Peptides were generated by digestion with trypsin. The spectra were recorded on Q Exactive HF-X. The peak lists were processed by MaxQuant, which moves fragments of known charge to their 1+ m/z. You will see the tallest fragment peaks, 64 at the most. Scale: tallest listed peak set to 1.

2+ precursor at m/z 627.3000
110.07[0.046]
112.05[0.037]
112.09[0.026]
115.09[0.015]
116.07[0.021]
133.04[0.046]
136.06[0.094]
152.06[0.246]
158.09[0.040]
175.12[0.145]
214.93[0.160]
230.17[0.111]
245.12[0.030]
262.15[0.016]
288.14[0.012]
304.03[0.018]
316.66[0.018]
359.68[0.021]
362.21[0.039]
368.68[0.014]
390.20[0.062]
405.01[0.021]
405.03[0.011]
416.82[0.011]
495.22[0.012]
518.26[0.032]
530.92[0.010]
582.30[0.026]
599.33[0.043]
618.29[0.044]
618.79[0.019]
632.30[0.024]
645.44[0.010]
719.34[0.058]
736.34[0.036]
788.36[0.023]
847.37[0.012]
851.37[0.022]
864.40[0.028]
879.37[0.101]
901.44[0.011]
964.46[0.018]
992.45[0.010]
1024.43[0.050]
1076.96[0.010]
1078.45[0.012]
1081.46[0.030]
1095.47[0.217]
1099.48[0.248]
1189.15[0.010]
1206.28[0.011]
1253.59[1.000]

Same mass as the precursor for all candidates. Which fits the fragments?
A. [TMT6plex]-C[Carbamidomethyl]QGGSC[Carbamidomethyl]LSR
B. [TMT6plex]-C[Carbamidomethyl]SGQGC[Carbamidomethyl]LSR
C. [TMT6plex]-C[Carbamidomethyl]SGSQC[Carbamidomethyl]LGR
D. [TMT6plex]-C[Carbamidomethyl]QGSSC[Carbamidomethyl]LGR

A, peptide [TMT6plex]-C[Carbamidomethyl]QGGSC[Carbamidomethyl]LSR. b and y ions matched in the spectrum: 10 for A, 7 for B, 3 for C and 5 for D.

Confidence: very strong, 99%
Ions assigned: 112.09 Imm-R-NH3, 133.04 Imm-C(cam), 158.09 y1-NH3, 175.12 y1, 230.17 whole tag, 245.12 y2-NH3, 262.15 y2, 362.21 a1, 390.20 b1, 518.26 b2, 618.29 parent-H2O^2, 618.79 parent-NH3^2, 632.30 b4, 719.34 b5, 736.34 y7, 847.37 y8-NH3, 851.37 a6, 864.40 y8, 879.37 b6, 964.46 a7, 992.45 b7, 1253.59 parent